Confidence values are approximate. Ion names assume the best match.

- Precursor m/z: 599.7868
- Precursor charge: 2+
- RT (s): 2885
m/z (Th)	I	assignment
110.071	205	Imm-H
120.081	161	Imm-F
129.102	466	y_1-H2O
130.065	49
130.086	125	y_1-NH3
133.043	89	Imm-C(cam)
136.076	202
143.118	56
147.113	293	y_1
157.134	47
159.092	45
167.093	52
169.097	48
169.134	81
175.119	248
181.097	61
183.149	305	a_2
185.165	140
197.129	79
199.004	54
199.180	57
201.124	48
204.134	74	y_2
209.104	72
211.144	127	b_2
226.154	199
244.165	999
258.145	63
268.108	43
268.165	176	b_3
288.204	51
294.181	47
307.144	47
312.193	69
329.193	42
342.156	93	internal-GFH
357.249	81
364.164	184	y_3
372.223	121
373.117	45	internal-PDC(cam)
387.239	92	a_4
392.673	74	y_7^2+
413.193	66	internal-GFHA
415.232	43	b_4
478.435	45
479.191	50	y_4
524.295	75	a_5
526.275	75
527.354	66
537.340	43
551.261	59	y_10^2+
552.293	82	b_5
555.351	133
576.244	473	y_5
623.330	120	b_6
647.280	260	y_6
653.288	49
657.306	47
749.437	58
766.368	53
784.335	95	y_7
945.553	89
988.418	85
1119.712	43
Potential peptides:
1) PLGFHAPDC(cam)GK [near certain, 99%]
Chemical formula: C53H79N15O15S
Calculated monoisotopic mass: 1197.5601 Da
Error: -0.9 ppm
Backbone bonds with an ion: 10 of 10
Protein match: S-methylmethionine--homocysteine S-methyltransferase BHMT2 (BHMT2, Q9H2M3)
Residues: 239-249
Organism: Homo sapiens
Precursor neutral mass: 1197.559 Da
Residues the ladder does not order: none

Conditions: Source species: Homo sapiens. Sample conditions: clinical group: histologically normal; time: adult; material: kidney; extract: SDS-PAGE gel protein fractionation; method: gel fractionation, LTQ Orbitrap Elite; fraction: 24. The fragments were produced by HCD.